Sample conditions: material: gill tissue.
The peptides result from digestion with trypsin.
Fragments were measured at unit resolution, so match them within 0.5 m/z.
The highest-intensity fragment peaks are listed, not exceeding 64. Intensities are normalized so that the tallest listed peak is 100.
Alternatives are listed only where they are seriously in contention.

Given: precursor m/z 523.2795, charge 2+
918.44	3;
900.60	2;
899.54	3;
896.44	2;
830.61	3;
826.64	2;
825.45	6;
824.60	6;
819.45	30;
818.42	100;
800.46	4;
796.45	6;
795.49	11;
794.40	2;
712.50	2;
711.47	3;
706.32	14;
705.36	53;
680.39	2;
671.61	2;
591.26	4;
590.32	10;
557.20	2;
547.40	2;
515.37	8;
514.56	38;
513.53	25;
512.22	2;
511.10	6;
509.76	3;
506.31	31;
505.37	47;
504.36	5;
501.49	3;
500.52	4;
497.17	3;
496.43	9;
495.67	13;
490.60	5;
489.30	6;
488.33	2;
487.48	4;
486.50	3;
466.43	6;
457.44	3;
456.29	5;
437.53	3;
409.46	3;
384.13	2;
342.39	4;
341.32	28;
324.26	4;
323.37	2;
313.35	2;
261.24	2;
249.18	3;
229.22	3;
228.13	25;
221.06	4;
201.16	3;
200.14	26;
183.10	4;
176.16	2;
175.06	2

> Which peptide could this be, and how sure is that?
NLLDTDLNK
ID confidence: 0.99

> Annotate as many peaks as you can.
ion	m/z
a_2	200.14
b_2	228.13
y_2	261.24
b_3-NH3	324.26
b_3	341.32
b_4	456.29
y_4	489.30
precursor-H2O^2	514.56
y_5	590.32
y_5 iso1	591.26
y_6	705.36
y_6 iso1	706.32
y_7-H2O	800.46
y_7	818.42
y_7 iso1	819.45
b_8	899.54